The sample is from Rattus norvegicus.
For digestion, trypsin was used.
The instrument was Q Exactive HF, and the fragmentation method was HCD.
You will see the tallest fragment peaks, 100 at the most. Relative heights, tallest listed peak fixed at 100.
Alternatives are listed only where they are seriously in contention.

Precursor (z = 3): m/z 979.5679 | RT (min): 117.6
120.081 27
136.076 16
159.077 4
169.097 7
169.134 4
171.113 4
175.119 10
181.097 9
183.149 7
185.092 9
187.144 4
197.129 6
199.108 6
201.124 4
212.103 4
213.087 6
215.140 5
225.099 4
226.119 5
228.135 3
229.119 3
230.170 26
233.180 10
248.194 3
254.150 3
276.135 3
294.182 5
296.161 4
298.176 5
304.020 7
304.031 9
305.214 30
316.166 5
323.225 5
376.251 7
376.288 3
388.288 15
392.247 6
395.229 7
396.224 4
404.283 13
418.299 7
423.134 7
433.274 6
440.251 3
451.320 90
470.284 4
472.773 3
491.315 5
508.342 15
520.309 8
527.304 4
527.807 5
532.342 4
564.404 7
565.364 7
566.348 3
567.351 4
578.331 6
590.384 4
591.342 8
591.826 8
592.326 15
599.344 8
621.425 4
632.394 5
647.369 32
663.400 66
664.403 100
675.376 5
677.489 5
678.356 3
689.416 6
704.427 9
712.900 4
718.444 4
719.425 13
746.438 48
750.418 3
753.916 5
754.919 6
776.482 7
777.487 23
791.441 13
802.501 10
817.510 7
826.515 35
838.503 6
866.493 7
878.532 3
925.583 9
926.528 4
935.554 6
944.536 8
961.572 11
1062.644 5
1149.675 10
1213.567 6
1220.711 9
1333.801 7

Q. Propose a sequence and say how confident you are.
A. (+304.21)-QVDVPTLTGAFGILASHVPTLQVLR
Probability: 99%

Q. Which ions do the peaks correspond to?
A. b4 746.438, y7 826.515, b3 647.369, tag ion 305.214, Imm-F 120.081, y10 1149.675, y1 175.119, y11 1220.711, y8 925.583, b6 944.536, y12 1333.801, b1 433.274, y9 1062.644, int. VPT 298.176, b6-H2O 926.528, b2 532.342, a4 718.444, int. PTLQ 440.251, int. GAF 276.135

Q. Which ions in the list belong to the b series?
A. b1, b2, b3, b4 and b6.

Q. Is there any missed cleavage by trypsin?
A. Zero missed sites.

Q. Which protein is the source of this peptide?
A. ATP synthase F(1) complex subunit delta, mitochondrial (Atp5f1d, P35434), residues 57 to 81; it is shared, with other genes numbering 1.

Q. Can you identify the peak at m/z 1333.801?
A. The ion y12 accounts for m/z 1333.801: the last 12 residues (LASHVPTLQVLR), charge 1+.